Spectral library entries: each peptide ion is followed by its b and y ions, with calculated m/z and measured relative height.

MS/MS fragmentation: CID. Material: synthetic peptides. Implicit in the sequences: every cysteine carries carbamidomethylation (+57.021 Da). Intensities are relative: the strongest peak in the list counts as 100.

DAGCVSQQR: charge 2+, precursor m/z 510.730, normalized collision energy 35
175.119	18	y1+
187.071	10	b2+
244.093	9	b3+
259.638	4	y4++
303.178	27	y2+
309.172	4	y5++
389.187	13	y6++
404.123	42	b4+
417.698	97	y7++
431.236	30	y3+
453.217	18	y8++
503.192	56	b5+
518.268	100	y4+
590.224	9	b6+
617.337	68	y5+
718.282	14	b7+
777.367	10	y6+
834.389	23	y7+
846.341	10	b8+

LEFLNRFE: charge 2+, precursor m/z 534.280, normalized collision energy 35
243.134	38	b2+
295.129	11	y2+
387.219	2	b6++
390.202	15	b3+
413.216	17	y6++
451.230	7	y3+
460.753	10	b7++
477.738	7	y7++
503.286	24	b4+
565.273	27	y4+
617.329	2	b5+
678.357	25	y5+
773.430	15	b6+
825.425	100	y6+
920.499	11	b7+
954.468	5	y7+

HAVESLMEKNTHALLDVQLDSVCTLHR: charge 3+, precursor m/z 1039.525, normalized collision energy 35
308.172	2	b3+
312.178	6	y2+
343.674	5	y5++
393.208	5	y6++
425.262	9	y3+
437.214	13	b4+
513.258	6	b9++
524.246	9	b5+
526.310	15	y4+
550.779	7	y9++
570.279	7	b10++
614.809	5	y10++
620.803	6	b11++
637.330	25	b6+
664.343	13	y11++
686.340	47	y5+
689.333	8	b12++
721.856	4	y12++
724.851	11	b13++
768.371	29	b7+
778.398	9	y13++
781.393	30	b14++
785.409	17	y6+
834.941	8	y14++
837.935	28	b15++
870.459	17	y15++
872.441	99	y7+
895.449	82	b16++
897.413	46	b8+
938.989	11	y16++
944.983	84	b17++
987.468	78	y8+
989.512	12	y17++
1009.012	100	b18++
1025.508	24	b9+
1046.534	5	y18++
1065.554	33	b19++
1100.552	67	y9+
1110.581	34	y19++
1123.068	62	b20++
1139.551	12	b10+
1166.584	21	b21++
1175.103	22	y20++
1216.118	34	b22++
1228.610	72	y10+
1240.599	19	b11+
1296.133	18	b23++
1327.679	41	y11+
1340.681	21	y23++
1346.657	7	b24++
1377.658	14	b12+
1403.199	20	b25++
1405.202	30	y24++
1442.706	43	y12+
1448.695	12	b13+
1454.736	63	y25++
1471.729	22	b26++
1490.255	16	y26++
1555.790	27	y13+
1561.779	7	b14+
1668.874	7	y14+
1674.863	5	b15+
1739.911	11	y15+
1876.970	2	y16+
1888.959	2	b17+

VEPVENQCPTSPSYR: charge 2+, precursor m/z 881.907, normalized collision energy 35
522.267	15	y4+
554.282	1	b5+
609.299	4	y5+
767.851	100	y13++
796.384	4	b7+
807.400	16	y7+
956.414	6	b8+
967.430	8	y8+
1095.489	2	y9+
1154.515	2	b10+
1209.532	5	y10+
1241.547	7	b11+
1338.599	4	b12+
1534.695	2	y13+

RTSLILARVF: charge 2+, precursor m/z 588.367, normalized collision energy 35
258.156	2	b2+
265.155	4	y2+
342.724	2	b6++
345.188	2	b3+
378.242	2	b7++
421.256	3	y3+
456.293	100	b8++
458.272	7	b4+
492.293	16	y4+
505.827	26	b9++
510.316	2	y9++
571.356	55	b5+
605.377	9	y5+
684.440	26	b6+
718.461	10	y6+
755.477	20	b7+
831.545	7	y7+
918.577	14	y8+
1010.647	3	b9+
1019.625	23	y9+

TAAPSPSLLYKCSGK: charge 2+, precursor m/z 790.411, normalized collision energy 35
244.129	1	b3+
451.197	4	y4+
576.808	17	y10++
579.292	5	y5+
612.299	3	b7+
620.324	5	y11++
668.850	100	y12++
704.369	51	y13++
717.358	2	b14++
725.383	2	b8+
739.887	2	y14++
742.355	7	y6+
838.467	3	b9+
855.439	5	y7+
968.523	2	y8+
1001.530	2	b10+
1055.555	2	y9+
1152.608	16	y10+
1239.640	4	y11+
1289.656	1	b12+
1336.693	13	y12+
1376.688	1	b13+
1433.709	2	b14+

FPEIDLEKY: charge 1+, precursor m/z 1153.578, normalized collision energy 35
374.171	4	b3+
487.255	8	b4+
552.303	9	y4+
602.282	37	b5+
667.330	16	y5+
715.366	27	b6+
780.414	21	y6+
844.409	81	b7+
909.456	11	y7+
972.504	100	b8+
1006.509	7	y8+

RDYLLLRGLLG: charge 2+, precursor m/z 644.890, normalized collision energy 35
189.123	2	y2+
272.135	35	b2+
359.229	2	y4+
387.729	3	b6++
435.199	6	b3+
465.780	49	b7++
494.290	13	b8++
515.330	12	y5+
548.283	9	b4+
550.832	35	b9++
566.840	7	y10++
607.374	61	b10++
628.414	20	y6+
661.367	23	b5+
741.498	16	y7+
774.451	29	b6+
854.582	16	y8+
930.552	2	b7+
1017.646	100	y9+
1132.672	24	y10+